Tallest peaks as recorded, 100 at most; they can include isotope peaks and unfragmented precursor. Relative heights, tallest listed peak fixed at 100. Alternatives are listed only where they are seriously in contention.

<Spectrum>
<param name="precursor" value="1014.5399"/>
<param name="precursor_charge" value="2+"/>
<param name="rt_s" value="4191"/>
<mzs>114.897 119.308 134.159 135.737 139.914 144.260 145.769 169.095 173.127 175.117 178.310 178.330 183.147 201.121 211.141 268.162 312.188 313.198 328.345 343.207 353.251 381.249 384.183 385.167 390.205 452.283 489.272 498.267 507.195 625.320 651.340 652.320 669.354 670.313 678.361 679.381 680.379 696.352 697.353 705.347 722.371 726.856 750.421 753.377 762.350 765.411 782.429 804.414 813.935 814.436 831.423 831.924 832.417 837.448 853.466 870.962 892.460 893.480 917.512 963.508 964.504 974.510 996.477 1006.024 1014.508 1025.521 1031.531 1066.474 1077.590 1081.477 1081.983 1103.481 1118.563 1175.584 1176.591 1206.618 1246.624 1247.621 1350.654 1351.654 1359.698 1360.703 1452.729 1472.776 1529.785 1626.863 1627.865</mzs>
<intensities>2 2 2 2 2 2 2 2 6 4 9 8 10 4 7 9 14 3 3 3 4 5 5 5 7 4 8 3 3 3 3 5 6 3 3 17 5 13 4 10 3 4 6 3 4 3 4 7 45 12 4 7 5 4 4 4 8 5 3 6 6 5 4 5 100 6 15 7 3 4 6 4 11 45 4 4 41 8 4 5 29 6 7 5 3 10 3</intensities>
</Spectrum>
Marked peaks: 175.117: y1 +R; 390.205: y3 +SQ; 489.272: y4 +V; 705.347: y6 +TD; 804.414: y7 +V; 917.512: y8 +L; 974.510: y9 +G; 1031.531: y10 +G; 1118.563: y11 +S; 1175.584: y12 +G; 1246.624: y13 +A; 1359.698: y14 +L; 1472.776: y15 +L; 1529.785: y16 +G; 765.411: y16²⁺; 1626.863: y17 +P; 813.935: y17²⁺; 870.962: y18²⁺ +N; 201.121: b2 +SI; 669.354: b7; 782.429: b8 +L; 853.466: b9 +A; 384.183: b4-H2O; 385.167: b4-NH3; 651.340: b7-H2O; 652.320: b7-NH3; 893.480: b10-NH3; 1206.618: b14-H2O; 173.127: a2; 1006.024: precursor-NH3²⁺; 268.162: internal-PGL; 452.283: internal-PGLLA; 814.436: y17²⁺ 13C; 1176.591: y12 13C; 1247.621: y13 13C; 1360.703: y14 13C; 1627.865: y17 13C
Proposed peptide: SISNPGLLAGSGGLVTDVSQR
Posterior probability: 0.99
Chemical formula: C85H146N26O31; Calculated monoisotopic mass: 2027.0647 Da; Error: +0.3 ppm; Intensity explained: 51%; Neutral mass: 2027.065 Da; Residues whose order the peaks leave open: S1-I2, T16-D17, S19-Q20

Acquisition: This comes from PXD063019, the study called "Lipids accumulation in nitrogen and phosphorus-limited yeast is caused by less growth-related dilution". Organisms in this study: Yarrowia lipolytica and Rhodotorula toruloides. Conditions of this sample: strain: IFO0880; material: cells; method: label-free data-dependent acquisition, Orbitrap Fusion Lumos. Protease used: trypsin. Fragmentation method: HCD.